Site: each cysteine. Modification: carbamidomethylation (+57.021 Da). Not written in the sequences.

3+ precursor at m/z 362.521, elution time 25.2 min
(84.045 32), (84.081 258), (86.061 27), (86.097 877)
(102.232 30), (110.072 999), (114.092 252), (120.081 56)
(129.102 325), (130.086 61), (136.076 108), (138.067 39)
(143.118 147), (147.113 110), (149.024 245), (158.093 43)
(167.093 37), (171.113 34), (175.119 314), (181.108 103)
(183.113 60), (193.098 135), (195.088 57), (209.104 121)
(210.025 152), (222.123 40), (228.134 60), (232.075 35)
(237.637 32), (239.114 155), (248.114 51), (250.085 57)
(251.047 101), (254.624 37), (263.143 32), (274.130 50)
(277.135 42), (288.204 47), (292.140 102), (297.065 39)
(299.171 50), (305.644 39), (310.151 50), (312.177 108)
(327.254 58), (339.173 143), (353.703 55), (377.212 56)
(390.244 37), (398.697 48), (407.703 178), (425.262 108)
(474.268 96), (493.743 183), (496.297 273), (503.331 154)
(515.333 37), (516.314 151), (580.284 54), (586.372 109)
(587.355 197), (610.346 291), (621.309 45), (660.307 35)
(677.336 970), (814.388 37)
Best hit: VATHPNYQR (prob. 0.99)
PTMs: none
Elemental formula: C47H72N16O14
Theoretical neutral mass: 1084.5414 Da
Explained intensity: 38%
Backbone bonds with an ion: 6 of 8
Source protein: RNA cytidine acetyltransferase (l(1)G0020, Q9W3C1)
Residues: 601-609
Organism: Drosophila melanogaster
Observed mass: 1084.541 Da
Order not shown by the fragments: N6-Q8
Marked peaks: 84.05: immonium Q-NH3, 110.07: immonium H, 136.08: immonium Y, 143.12: a(2), 158.09: y(1)-NH3, 171.11: b(2), 175.12: y(1), 292.14: int(ATH-H2O), 310.15: int(ATH), 339.17: y(5)++, 407.70: y(6)++, 493.74: y(8)++, 580.28: y(4), 660.31: y(5)-NH3, 677.34: y(5), 814.39: y(6)

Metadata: Taxonomy: Drosophila melanogaster. Sample conditions: material: whole larvae lysate; extract: anti-Myc immunoprecipitation. Proteins were subjected to digestion with trypsin. Instrument for these spectra: Q Exactive.